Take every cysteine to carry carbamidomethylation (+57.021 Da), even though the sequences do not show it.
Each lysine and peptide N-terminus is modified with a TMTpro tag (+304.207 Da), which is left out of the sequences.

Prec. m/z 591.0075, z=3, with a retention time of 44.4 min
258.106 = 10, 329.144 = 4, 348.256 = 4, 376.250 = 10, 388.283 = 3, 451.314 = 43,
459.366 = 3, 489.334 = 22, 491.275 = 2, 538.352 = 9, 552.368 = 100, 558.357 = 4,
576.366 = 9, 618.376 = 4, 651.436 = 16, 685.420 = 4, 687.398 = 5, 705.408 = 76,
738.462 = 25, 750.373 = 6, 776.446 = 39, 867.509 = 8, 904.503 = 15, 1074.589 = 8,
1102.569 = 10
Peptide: AISEAQESVTK 0.99
Chemical formula: C64[13C]14H133N15[15N]4O26
Precursor error: -0.8 ppm
Backbone bonds with an ion: 9 of 10
Observed mass: 1770.001 Da
What each peak is: y2 = 552.368, y3 = 651.436, y4 = 738.462, y5 = 867.509, b1 = 376.250, b2 = 489.334, b3 = 576.366, b4 = 705.408, b5 = 776.446, b6 = 904.503, b3-H2O = 558.357, b4-H2O = 687.398, b8-H2O = 1102.569, a1 = 348.256, int(QE) = 258.106, int(EAQ) = 329.144

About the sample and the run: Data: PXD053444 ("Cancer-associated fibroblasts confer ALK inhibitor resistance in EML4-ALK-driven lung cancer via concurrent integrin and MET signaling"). Origin (species): Homo sapiens. Experimental condition: run type: fraction series; extract: whole proteome (no phospho-enrichment); tmt channels: vehicle (DMSO) or ALK inhibitor (AL1), monoculture or coculture with fibroblasts, 4 replicates each; fraction: 11. The proteins had been digested by trypsin. Instrument | Q Exactive.